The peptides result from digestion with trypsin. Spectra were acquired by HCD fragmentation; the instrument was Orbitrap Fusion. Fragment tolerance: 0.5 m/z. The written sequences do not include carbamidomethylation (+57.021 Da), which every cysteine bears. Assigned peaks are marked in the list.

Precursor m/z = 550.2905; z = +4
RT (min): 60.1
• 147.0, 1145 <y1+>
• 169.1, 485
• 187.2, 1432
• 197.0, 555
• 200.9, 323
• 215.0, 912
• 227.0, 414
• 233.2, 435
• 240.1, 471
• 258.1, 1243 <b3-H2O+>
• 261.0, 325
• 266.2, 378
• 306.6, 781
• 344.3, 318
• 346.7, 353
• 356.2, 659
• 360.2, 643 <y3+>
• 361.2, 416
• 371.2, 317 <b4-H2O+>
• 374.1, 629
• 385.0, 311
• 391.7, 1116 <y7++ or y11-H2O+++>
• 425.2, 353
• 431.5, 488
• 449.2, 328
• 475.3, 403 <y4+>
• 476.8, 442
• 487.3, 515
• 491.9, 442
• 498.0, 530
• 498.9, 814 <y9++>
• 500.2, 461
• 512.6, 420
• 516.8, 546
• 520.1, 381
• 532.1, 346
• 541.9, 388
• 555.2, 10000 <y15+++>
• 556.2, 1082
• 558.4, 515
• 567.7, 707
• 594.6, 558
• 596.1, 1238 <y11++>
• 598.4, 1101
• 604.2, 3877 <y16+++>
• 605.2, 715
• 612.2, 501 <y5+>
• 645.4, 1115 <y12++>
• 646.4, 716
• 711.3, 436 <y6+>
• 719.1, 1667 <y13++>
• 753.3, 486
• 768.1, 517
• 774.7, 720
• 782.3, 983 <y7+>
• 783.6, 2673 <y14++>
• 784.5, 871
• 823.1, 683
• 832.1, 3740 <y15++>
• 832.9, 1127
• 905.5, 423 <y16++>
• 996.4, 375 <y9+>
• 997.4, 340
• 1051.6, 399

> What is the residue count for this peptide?
20 amino acid residues.

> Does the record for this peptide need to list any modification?
No, nothing to report.

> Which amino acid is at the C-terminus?
K, lysine.

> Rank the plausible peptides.
SSTIFPEFVGHTIAVHDGRK [near certain, 99%]

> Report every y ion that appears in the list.
y1, y3, y4, y5, y6, y7, y9, y11, y12, y13, y14, y15 and y16.

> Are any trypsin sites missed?
missed=1; after R19.